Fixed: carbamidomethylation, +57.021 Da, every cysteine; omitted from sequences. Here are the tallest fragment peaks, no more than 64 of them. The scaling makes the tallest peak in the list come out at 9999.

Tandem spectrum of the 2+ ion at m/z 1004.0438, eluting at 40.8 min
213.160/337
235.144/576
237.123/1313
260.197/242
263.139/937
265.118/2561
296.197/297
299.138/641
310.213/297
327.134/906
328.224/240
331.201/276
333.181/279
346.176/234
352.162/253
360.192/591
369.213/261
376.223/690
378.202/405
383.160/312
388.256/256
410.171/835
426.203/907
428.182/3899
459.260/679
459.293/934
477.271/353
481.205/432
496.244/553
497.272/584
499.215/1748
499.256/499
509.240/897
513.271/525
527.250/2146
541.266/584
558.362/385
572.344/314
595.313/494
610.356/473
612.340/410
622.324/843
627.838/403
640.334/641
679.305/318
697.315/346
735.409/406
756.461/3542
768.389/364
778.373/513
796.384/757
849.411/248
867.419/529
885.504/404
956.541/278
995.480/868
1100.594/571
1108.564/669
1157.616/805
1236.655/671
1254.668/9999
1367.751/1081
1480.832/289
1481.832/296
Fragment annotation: 1254.67 (y13), 428.18 (b3), 756.46 (y7), 265.12 (b2), 527.25 (b4), 499.22 (internal-PGGSAE), 237.12 (a2), 1367.75 (y14), 263.14 (internal-YV), 459.29 (y4), 426.20 (internal-YYV), 327.13 (internal-YY), 509.24 (b4-H2O), 622.32 (b5-H2O), 410.17 (b3-H2O), 1157.62 (y12), 376.22 (internal-YVL), 1236.66 (y13-H2O), 299.14 (internal-PGGS), 640.33 (b5), 497.27 (internal-PTVAQ), 235.14 (internal-YV-CO), 1100.59 (y11), 499.26 (a4), 610.36 (internal-PTVAQI), 612.34 (a5), 735.41 (b6-H2O), 885.50 (y8), 627.84 (y13++), 558.36 (y5), 213.16 (internal-VL), 1481.83 (y15 isotope), 1480.83 (y15), 956.54 (y9), 369.21 (internal-PTVA), 388.26 (y3), 260.20 (y2)
Call: TYYVLLPGGSAEPTVAQIK
Match probability: 99%
Close rivals: none
PTMs: none
Calculated mass: 2006.0724 Da
Matched intensity: 78%
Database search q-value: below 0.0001
Taxon: Flavobacterium johnsoniae
Order not shown by the fragments: T1-Y2, G9-S10, P13-T14, I18-K19

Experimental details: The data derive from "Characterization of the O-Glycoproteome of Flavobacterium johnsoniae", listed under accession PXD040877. Origin (species): Flavobacterium johnsoniae UW101. Recorded for this sample: strain: UW101; extract: SDS-PAGE gel bands, trypsin digest. Digest: trypsin. The instrument was Orbitrap Fusion Lumos.